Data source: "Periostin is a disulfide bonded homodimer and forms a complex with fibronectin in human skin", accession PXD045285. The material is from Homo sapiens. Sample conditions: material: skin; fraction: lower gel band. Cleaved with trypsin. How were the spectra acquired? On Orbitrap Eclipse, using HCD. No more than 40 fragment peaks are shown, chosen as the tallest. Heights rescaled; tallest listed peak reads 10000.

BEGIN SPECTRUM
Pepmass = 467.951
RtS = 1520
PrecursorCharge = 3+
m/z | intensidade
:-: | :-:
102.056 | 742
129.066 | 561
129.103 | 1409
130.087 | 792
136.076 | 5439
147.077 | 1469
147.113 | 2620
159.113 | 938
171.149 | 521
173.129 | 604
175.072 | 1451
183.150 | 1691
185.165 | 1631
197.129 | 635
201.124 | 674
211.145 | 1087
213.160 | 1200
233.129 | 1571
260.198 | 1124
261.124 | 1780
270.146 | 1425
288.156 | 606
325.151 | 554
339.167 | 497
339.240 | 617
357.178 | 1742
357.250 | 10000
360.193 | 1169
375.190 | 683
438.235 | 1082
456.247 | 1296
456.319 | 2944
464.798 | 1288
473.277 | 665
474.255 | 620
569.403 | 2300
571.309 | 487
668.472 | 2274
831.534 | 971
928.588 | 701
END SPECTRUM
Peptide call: SSLSVPYVIVPLK
Confidence in the match: 0.99
Mods: none
Elemental formula: C67H112N14O18
Calculated monoisotopic mass: 1400.8279 Da
Intensity explained: 92%
Fragment ions: 129.103 [y1-18], 130.087 [y1-17], 136.076 [imm(Y)], 147.077 [a2], 147.113 [y1], 173.129 [SL-28 internal], 175.072 [b2], 183.150 [PL-28 internal], 185.165 [VI-28 internal], 197.129 [VP internal], 201.124 [SL internal], 211.145 [PL internal], 213.160 [VI internal], 233.129 [PY-28 internal], 260.198 [y2], 261.124 [PY internal], 270.146 [b3-18], 288.156 [b3], 339.240 [y3-18], 357.178 [b4-18], 357.250 [y3], 360.193 [VPY internal], 375.190 [b4], 456.247 [b5-18], 456.319 [y4], 464.798 [y8^2], 473.277 [PYVI internal], 474.255 [b5], 569.403 [y5], 571.309 [b6], 668.472 [y6], 831.534 [y7], 928.588 [y8]